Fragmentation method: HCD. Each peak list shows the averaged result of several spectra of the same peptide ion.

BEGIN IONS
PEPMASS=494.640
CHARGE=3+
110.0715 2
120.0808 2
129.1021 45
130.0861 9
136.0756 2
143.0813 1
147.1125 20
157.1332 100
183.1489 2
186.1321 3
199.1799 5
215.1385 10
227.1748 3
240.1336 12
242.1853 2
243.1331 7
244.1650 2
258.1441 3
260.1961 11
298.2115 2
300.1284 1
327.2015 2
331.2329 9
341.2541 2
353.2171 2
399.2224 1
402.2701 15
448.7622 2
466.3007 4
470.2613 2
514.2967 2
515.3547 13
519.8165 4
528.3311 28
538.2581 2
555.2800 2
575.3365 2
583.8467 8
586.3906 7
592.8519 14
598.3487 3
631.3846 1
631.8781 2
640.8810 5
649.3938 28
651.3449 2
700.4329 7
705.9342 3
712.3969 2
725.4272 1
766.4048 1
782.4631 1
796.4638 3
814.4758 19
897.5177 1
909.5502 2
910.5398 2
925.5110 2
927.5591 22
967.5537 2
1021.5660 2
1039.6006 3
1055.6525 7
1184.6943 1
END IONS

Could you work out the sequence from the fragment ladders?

A neutral mass of 1480.898 Da follows from the precursor at m/z 494.640 with charge 3+.

Take water plus a proton (19.018) as the start and read the y series from the C-terminus:
y1 147.1125: +128.0947 = K
y2 260.1961: +113.0836 = L/I
y3 331.2329: +71.0368 = A
y4 402.2701: +71.0372 = A
y5 515.3547: +113.0846 = L/I
y6 586.3906: +71.0359 = A
y7 700.4329: +114.0423 = N
y8 814.4758: +114.0429 = N
y9 927.5591: +113.0833 = L/I
y10 1055.6525: +128.0934 = K
y11 1184.6943: +129.0418 = E
Step from the last y ion to MH+: 297.21 = an unresolved gap

Series: b; read from: N-terminus; start: a proton (1.007):
b? 298.2115: +297.2042 = an unresolved gap
b? 967.5537: +669.3422 = an unresolved gap

What the steps support is (297.2042 Da)EKLNNALAALK; they leave the rest open. Mass does not tell L from I, so L stands for either.

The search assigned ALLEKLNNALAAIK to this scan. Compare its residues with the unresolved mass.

The gap of 297.2042 is ALL, calculated 297.205.
Peptide mass: 1480.898 Da (calculated).

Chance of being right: 0.99
Peak annotations: 129.10 y1-18, 130.09 y1-17, 143.08 internal AA, 147.11 y1, 157.13 a2, 199.18 internal LL-28, 215.14 internal LE-28, 227.17 internal LL, 240.13 internal EK-18, 242.19 y2-18, 243.13 internal LE, 258.14 internal EK, 260.20 y2, 298.21 b3, 300.13 internal NNA, 327.20 internal ALAA, 331.23 y3, 402.27 y4, 448.76 b8^2, 515.35 y5, 519.82 y10-17^2, 528.33 y10^2, 583.85 y11-18^2, 586.39 y6, 592.85 y11^2, 640.88 y12-17^2, 649.39 y12^2, 700.43 y7, 705.93 y13^2, 814.48 y8, 910.54 y9-17, 927.56 y9, 967.55 b9, 1055.65 y10, 1184.69 y11